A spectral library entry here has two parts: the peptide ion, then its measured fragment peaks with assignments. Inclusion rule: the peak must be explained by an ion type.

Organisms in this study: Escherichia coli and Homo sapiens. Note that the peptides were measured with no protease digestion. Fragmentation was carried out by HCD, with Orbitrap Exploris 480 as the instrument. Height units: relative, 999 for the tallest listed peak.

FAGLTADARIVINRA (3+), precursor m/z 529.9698
120.081 749 immonium F
143.118 35 internal GL-CO
171.112 22 internal GL
191.118 355 a2
215.139 10 internal LT
219.113 161 b2
229.129 10 y2-NH3
272.161 13 internal GLT
276.134 120 b3
421.273 34 y7++
456.790 348 y8++
473.284 17 y4
514.307 28 y9++
549.823 73 y10++
572.351 27 y5
600.347 293 y11++
656.889 75 y12++
676.394 39 y13-H2O++
685.400 999 y13++
711.909 12 y14-H2O++
712.416 18 y14-H2O++ iso1
720.918 422 y14++
824.506 14 y7-NH3
895.550 17 y8-NH3
1010.573 39 y9-NH3
1081.621 21 y10-NH3
1182.659 15 y11-NH3
Assignment confidence: 99%

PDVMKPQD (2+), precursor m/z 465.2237
185.092 515 a2
213.087 734 b2
244.092 40 y2-H2O
262.104 64 y2
312.159 225 b3
342.127 130 y3-NH3
346.145 97 internal DVM
359.156 999 y3
443.198 78 b4
474.240 55 internal DVMK
487.250 255 y4
618.291 254 y5
700.336 41 y6-NH3
717.357 277 y6
815.360 53 y7-NH3
832.388 587 y7
Assignment confidence: 99%

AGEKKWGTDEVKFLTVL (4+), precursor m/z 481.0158
120.081 733 immonium F
129.066 69 b2
132.102 999 y1
159.091 76 immonium W
173.128 143 internal TV-CO
183.113 40 internal TV-H2O
187.144 60 internal LT-CO
197.128 52 internal LT-H2O
201.123 50 internal TV
215.139 44 internal LT
231.172 69 y2
233.165 121 internal FL-CO
258.109 34 b3
261.160 43 internal FL
487.244 134 b9++
492.920 30 b13+++
493.253 45 b13+++ iso1
514.298 87 b5
551.762 77 b10++
564.300 36 b15+++
601.291 121 b11++
665.345 163 b12++
700.385 65 b6
729.872 65 b13-H2O++
730.372 73 b13-NH3++
738.879 130 b13++
757.400 41 b7
795.414 66 b14++
836.937 78 b15-H2O++
845.945 45 b15++
973.480 49 b9
1102.511 69 b10
1201.586 149 b11
Assignment confidence: 99%

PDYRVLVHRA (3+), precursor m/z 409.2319
110.071 177 immonium H
112.087 21 immonium R-NH3
129.114 14 immonium R
136.076 133 immonium Y
185.092 87 a2
192.111 30 y3++
213.087 61 b2
229.130 18 y2-NH3
246.156 26 y2
266.629 60 b4++
316.164 30 b5++
320.171 14 internal YR
338.540 20 y8+++
372.706 34 b6++
383.215 176 y3
403.556 19 precursor-NH3+++
417.261 18 y7-NH3++
419.239 14 internal YRV
425.775 29 y7++
435.196 21 internal DYR
482.284 164 y4
498.791 66 y8-NH3++
507.304 773 y8++
532.325 16 internal YRVL
556.306 108 y9-NH3++
564.818 999 y9++
595.369 85 y5
631.325 38 b5
694.436 78 y6
716.405 15 a6
744.407 58 b6
833.519 22 y7-NH3
843.473 16 b7
Assignment confidence: 99%